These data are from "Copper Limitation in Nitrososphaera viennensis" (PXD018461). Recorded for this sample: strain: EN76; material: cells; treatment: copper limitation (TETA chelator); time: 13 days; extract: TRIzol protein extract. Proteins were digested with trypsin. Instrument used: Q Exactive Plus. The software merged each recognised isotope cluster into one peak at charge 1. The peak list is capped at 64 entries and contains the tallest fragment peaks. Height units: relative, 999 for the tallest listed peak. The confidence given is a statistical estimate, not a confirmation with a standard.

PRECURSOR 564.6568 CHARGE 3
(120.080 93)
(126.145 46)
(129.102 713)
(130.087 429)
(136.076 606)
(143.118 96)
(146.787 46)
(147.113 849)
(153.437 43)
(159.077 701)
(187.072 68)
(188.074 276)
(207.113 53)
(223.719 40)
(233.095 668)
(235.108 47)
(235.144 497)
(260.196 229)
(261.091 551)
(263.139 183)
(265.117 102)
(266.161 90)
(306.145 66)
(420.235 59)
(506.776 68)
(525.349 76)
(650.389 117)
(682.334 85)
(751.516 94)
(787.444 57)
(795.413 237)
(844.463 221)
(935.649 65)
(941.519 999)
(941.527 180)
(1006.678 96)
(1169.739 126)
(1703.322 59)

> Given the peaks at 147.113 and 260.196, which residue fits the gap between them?
Gap of 113.083 observed, consistent with residue mass 113.084 for leucine or isoleucine (L/I).

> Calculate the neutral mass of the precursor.
Neutral mass = 3 × (m/z − 1.00728) = 1690.949 Da.

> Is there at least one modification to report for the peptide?
No modification to report.

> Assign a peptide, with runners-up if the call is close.
MEYVYAALLLHKLK
ID confidence: 99%

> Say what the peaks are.
129.10 (y1-H2O), 130.09 (y1-NH3), 136.08 (immonium Y), 147.11 (y1), 207.11 (int(YA-CO)), 233.10 (a2), 235.11 (int(YA)), 235.14 (int(YV-CO)), 260.20 (y2), 261.09 (b2), 263.14 (int(YV)), 266.16 (int(HK)), 306.15 (int(YAA)), 525.35 (y4), 751.52 (y6), 1006.68 (y9), 1169.74 (y10)